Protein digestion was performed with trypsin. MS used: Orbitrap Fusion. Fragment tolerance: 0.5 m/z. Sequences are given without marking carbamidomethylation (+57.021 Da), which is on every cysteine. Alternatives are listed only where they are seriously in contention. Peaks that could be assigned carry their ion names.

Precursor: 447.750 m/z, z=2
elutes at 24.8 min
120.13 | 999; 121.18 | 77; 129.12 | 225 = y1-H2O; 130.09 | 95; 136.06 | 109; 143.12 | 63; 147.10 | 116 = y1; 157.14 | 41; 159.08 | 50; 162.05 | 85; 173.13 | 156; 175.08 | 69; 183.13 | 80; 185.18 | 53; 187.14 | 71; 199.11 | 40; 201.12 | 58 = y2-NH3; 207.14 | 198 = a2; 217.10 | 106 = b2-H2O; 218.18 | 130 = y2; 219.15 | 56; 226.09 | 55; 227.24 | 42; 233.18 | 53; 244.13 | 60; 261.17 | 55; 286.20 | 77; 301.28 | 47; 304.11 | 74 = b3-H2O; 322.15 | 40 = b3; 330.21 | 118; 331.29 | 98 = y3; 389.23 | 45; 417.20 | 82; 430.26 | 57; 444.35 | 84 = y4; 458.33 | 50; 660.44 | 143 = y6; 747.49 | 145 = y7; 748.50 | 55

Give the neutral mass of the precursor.
893.485 Da, calculated as (m/z − 1.00728) × 2.

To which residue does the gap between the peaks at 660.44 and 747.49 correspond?
Gap: 87.05 | Match: serine (S) | Residue mass: 87.03

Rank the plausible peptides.
FSSELLAK, 0.99